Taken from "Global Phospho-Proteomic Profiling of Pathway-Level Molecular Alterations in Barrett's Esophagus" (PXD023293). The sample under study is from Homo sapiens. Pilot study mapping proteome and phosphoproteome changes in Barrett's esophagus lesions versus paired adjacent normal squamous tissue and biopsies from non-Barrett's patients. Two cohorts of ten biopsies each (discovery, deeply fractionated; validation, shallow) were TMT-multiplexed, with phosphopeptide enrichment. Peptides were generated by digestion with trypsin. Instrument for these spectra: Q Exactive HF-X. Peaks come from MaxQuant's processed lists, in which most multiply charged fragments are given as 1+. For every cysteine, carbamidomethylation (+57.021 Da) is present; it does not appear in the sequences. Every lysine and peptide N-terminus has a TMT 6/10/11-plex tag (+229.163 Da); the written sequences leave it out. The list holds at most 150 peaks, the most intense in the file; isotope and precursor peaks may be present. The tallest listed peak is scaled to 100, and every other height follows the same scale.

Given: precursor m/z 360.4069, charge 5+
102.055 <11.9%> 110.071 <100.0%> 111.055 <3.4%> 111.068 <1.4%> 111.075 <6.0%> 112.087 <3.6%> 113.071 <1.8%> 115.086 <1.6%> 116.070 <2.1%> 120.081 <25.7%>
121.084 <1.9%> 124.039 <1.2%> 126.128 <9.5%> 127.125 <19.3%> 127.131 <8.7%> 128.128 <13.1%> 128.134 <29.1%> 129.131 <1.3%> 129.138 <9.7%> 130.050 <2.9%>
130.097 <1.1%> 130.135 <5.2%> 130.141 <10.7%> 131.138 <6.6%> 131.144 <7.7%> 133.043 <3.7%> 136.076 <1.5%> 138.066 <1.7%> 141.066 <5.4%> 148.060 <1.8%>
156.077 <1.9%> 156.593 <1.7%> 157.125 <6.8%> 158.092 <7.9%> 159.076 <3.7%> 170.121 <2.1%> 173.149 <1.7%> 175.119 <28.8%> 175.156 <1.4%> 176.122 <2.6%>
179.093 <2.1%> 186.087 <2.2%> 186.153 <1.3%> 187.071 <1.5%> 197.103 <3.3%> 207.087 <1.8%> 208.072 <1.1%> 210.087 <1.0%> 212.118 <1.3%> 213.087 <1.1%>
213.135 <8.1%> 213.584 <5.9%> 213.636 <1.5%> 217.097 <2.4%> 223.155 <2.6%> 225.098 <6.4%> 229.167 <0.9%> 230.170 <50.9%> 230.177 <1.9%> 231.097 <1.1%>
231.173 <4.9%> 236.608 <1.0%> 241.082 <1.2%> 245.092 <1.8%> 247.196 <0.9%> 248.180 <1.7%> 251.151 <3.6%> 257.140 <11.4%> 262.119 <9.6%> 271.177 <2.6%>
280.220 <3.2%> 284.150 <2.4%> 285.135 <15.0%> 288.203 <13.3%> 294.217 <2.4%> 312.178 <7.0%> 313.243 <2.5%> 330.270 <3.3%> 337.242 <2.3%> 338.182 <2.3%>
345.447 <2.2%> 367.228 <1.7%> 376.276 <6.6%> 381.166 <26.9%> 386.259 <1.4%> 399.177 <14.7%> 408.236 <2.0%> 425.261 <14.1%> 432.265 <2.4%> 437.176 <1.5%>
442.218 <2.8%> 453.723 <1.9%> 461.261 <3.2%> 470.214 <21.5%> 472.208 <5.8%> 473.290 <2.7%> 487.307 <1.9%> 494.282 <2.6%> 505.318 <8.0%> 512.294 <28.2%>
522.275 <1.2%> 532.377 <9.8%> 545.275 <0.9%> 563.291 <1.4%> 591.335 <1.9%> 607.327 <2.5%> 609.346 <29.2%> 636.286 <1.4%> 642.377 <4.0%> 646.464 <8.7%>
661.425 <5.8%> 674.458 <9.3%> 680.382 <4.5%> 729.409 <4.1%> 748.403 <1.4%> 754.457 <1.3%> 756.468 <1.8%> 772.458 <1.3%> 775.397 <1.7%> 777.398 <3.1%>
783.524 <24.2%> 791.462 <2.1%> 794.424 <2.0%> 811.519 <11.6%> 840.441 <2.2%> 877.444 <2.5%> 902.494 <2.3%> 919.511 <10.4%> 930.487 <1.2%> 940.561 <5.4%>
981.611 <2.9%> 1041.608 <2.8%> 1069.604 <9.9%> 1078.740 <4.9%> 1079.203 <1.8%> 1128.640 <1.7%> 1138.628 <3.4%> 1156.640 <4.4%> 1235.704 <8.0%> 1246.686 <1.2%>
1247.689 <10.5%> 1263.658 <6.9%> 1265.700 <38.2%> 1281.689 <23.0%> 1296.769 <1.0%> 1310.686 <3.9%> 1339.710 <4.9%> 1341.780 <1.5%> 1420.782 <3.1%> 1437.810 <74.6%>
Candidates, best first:
1) KSHEESHKE - confident
Modifications: only the fixed ones
Elemental formula: C69[13C]12H131N18[15N]3O24
Precursor mass error: -0.5 ppm
Explained intensity: 38%
Backbone bonds with an ion: 8 of 8
From protein: Protein S100-A8 (S100A8, P05109)
Residues: 85-93
Taxon: Homo sapiens
Precursor neutral mass: 1796.998 Da
Interpreted peaks:
148.060  y(1)
505.318  y(2)
642.377  y(3)
729.409  y(4)
294.217  b(1)²⁺
674.458  b(2)
811.519  b(3)
271.177  b(3)³⁺
940.561  b(4)
1069.604  b(5)
1156.640  b(6)
130.050  y(1)-H2O
487.307  y(2)-H2O
840.441  y(5)-H2O
1138.628  b(6)-H2O
646.464  a(2)
783.524  a(3)
1041.608  a(5)
1128.640  a(6)
102.055  immonium E
110.071  immonium H
230.170  tag ion
126.128  tag reporter
127.125  tag reporter
127.131  tag reporter
128.128  tag reporter
128.134  tag reporter
129.131  tag reporter
129.138  tag reporter
130.135  tag reporter
130.141  tag reporter
131.138  tag reporter
131.144  tag reporter
111.075  immonium H+i
231.173  tag ion+i